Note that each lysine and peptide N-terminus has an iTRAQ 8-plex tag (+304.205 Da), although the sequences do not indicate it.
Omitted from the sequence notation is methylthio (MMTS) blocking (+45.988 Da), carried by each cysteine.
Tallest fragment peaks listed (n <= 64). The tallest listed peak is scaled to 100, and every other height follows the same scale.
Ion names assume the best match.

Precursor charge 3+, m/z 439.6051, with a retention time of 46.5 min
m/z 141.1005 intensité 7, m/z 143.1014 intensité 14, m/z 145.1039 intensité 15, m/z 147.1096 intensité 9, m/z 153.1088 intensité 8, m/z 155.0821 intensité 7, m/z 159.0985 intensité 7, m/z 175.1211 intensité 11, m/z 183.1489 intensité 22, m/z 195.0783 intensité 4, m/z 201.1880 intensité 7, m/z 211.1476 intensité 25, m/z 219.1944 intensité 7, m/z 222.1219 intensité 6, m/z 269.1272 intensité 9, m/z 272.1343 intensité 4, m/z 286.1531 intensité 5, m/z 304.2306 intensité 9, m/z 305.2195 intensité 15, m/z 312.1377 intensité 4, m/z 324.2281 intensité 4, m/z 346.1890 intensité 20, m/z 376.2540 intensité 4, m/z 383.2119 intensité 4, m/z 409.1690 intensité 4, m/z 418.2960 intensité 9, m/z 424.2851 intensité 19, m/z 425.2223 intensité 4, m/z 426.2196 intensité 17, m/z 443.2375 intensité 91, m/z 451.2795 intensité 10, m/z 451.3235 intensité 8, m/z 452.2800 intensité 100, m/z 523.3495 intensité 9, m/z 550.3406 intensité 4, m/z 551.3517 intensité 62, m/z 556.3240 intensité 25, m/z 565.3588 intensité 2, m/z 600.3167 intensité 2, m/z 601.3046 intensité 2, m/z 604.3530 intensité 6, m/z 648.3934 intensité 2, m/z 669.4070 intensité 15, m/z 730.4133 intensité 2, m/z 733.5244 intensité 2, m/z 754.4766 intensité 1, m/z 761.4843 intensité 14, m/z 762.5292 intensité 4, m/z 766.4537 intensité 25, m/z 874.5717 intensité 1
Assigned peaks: 155.0821 = int. PG, 175.1211 = y1+, 222.1219 = y4++, 269.1272 = int. PGN, 272.1343 = y2-NH3+, 324.2281 = int. PLL, 346.1890 = y3+, 424.2851 = a1+, 443.2375 = y4+, 452.2800 = b1+, 523.3495 = a2+, 551.3517 = b2+, 556.3240 = y5+, 648.3934 = b3+, 669.4070 = y6+, 761.4843 = b4+, 766.4537 = y7+, 874.5717 = b5+
What it could be:
1. FVPLLPGNR | firm, 99%
Mods: only the fixed ones; Theoretical neutral mass: 1315.7919 Da; Error: +1.2 ppm; Bonds covered: 7 of 8; Protein: DNA-dependent protein kinase catalytic subunit (PRKDC, P78527); Species: Homo sapiens; Precursor neutral mass: 1315.793 Da; Order taken from the database: G7-N8

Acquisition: Taxon: Homo sapiens. Sample details: strain: Calu-3; material: cells. Peptides were generated by digestion with trypsin. The peptides were measured on TripleTOF 5600.